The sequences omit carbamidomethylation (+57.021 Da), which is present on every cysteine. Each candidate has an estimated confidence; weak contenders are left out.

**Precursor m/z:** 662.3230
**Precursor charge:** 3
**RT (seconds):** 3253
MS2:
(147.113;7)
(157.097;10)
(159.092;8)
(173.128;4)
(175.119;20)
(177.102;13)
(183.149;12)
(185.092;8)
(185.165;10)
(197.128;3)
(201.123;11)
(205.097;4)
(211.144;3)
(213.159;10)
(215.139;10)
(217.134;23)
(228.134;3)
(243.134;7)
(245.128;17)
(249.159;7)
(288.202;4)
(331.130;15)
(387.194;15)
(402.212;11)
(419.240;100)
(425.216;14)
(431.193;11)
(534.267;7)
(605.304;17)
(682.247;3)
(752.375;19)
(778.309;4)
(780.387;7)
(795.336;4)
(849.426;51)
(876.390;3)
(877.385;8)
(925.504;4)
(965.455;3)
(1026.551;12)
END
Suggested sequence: GFDM(+15.99)NTLVIEPFADPFR (99%)
Modified residues: oxidation on M4 | Error: +3.6 ppm | Backbone bonds with an ion: 9 of 16 | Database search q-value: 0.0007 | Observed mass: 1983.947 Da | Order not fixed by the main ion series: G1-F2, D3-T6, V8-E10, P15-F16
Interpreted peaks: y1 at 175.119, a2 at 177.102, int. LV-CO at 185.165, int. TL-H2O at 197.128, b2 at 205.097, int. LV at 213.159, int. TL at 215.139, int. PF-CO at 217.134, int. IE at 243.134, int. PF at 245.128, y3-NH3 at 402.212, y3 at 419.240, y7^2+ at 425.216, int. PFAD at 431.193, y4 at 534.267, y5 at 605.304, b6 at 682.247, y6 at 752.375, b7-NH3 at 778.309, b7 at 795.336, y7 at 849.426, b8-H2O at 876.390

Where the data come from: The proteins underwent trypsin digestion. How were the spectra acquired? On Q Exactive, using HCD.